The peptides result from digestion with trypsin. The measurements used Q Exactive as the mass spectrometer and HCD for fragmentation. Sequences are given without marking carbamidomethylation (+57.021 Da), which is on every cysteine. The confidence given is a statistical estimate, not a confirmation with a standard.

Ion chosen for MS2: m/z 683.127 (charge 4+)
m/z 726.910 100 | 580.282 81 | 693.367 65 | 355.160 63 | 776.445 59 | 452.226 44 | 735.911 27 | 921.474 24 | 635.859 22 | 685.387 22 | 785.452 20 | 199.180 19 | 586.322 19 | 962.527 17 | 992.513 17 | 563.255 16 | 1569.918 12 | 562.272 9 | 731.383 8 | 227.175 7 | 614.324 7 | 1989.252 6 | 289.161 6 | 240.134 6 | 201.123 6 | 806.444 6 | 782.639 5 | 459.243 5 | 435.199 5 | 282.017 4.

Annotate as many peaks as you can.
- 289.16: y2 +NR
- 452.23: y3 +Y
- 580.28: y4 +Q
- 693.37: y5 +L
- 806.44: y6 +L
- 921.47: y7 +D
- 992.51: y8 +A
- 227.18: b2 +IL
- 586.32: b10++
- 635.86: b11++ +V
- 685.39: b12++ +V
- 735.91: b13++ +T
- 785.45: b14++ +V
- 962.53: b18++
- 435.20: y3-NH3
- 562.27: y4-H2O
- 563.26: y4-NH3
- 726.91: b13-H2O++
- 776.45: b14-H2O++
- 199.18: a2
- 201.12: internal VT
- 240.13: internal PAA
- 355.16: internal PAAD

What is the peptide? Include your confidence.
ILGVQCLHHIVVTVPAADLLQYNR
Confidence: 99%

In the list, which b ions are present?
b2, b10, b11, b12, b13, b14 and b18.

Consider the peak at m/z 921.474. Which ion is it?
Peak at m/z 921.474, assigned y7: the last 7 residues (DLLQYNR), charge 1+.

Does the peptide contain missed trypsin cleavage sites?
No.